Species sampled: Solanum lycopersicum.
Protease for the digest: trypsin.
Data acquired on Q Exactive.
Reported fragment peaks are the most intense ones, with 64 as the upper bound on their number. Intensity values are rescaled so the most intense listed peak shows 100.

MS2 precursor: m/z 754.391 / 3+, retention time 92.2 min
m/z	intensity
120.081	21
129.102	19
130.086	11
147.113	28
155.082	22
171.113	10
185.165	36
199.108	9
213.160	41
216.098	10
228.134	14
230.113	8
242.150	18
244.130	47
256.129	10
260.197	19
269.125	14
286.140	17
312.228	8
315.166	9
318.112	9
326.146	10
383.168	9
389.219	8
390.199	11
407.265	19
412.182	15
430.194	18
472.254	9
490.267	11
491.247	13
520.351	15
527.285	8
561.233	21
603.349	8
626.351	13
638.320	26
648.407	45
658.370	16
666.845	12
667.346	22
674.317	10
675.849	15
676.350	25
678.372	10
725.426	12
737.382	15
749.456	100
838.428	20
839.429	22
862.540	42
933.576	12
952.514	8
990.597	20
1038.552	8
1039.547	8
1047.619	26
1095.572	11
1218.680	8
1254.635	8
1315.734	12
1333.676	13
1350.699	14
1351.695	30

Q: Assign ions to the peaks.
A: 147.11 = y1 | 260.20 = y2 | 407.27 = y3 | 520.35 = y4 | 648.41 = y6 | 749.46 = y7 | 862.54 = y8 | 933.58 = y9 | 990.60 = y10 | 1047.62 = y11 | 1218.68 = y13 | 1315.73 = y14 | 658.37 = y14(2+) | 244.13 = b3 | 315.17 = b4 | 430.19 = b5 | 561.23 = b6 | 674.32 = b7 | 129.10 = y1-H2O | 130.09 = y1-NH3 | 678.37 = y15-NH3(2+) | 412.18 = b5-H2O | 155.08 = internal-GP | 171.11 = internal-VA | 216.10 = internal-NT | 228.13 = internal-IN | 230.11 = internal-TGA | 242.15 = internal-GAI | 256.13 = internal-TGP | 269.13 = internal-PGN | 286.14 = internal-VAD | 318.11 = internal-ADM | 326.15 = internal-GPGN | 383.17 = internal-PGNGG | 389.22 = internal-GALF | 120.08 = immonium F

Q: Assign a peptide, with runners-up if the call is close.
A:
- SGVADMINTGPGNGGAITGALFLK, 0.99
Further peaks fit a co-eluting peptide: LVVADVAGLAPGTGSLTVFTNEK, charge 3, m/z 753.75; its peaks: 213.16 = b2 | 312.23 = b3 | 390.20 = y3 | 491.25 = y4 | 737.38 = y6 | 838.43 = y7 | 1038.55 = y9 | 1095.57 = y10